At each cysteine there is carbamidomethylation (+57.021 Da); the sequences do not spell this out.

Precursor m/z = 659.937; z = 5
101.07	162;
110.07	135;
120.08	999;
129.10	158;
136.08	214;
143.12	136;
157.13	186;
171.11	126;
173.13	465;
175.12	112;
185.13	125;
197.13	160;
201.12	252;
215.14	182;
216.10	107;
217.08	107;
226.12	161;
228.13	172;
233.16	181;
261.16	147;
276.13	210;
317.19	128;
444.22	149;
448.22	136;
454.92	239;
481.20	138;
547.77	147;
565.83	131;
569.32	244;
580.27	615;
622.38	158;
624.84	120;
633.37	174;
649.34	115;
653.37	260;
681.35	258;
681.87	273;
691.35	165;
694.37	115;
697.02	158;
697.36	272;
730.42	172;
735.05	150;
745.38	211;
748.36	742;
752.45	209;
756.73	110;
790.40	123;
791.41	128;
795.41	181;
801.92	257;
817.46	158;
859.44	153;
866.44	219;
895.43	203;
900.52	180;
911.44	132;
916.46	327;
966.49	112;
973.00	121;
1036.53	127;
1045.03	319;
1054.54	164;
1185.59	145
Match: HVEDVPAFQALGSLNDLQFFRYN(deam)SKDRK
Chance of being right: 90%
Formula: C148H223N41O45; Calculated monoisotopic mass: 3294.6422 Da; Cleavages seen: 13 of 27; From protein: Zinc-alpha-2-glycoprotein (AZGP1, P25311); Residues: 40-67; Species: Homo sapiens; Observed mass: 3294.649 Da
Ion assignments: 120.08 [imm F]; 748.36 [b7]; 580.27 [b5]; 173.13 [int(SL-CO)]; 916.46 [y14²⁺]; 1045.03 [y17²⁺]; 697.36 [y17³⁺ M+1]; 681.35 [y10²⁺]; 801.92 [y12²⁺]; 201.12 [int(SL)]; 136.08 [imm Y]; 745.38 [y11²⁺]; 276.13 [int(FQ)]; 895.43 [b8]; 157.13 [int(AL-CO)]; 633.37 [y5]; 228.13 [int(LN)]; 101.07 [imm Q]; 197.13 [int(VP)]; 129.10 [y1-H2O]; 697.02 [y17³⁺]; 859.44 [y13²⁺]; 444.22 [int(PAFQ)]; 547.77 [b10²⁺]; 481.20 [b4]; 448.22 [b8²⁺]; 143.12 [int(LG-CO)]; 110.07 [imm H]; 317.19 [y5²⁺]; 171.11 [int(LG)]; 185.13 [int(AL)]; 973.00 [y15²⁺]

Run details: The sample is from Homo sapiens. Sample conditions: material: prostate tissue, FFPE radical prostatectomy; extract: whole cell protein extract, FASP digest; method: super-SILAC spike-in, SAX fractionation, Q Exactive. Protease: trypsin. Ions fragmented via HCD.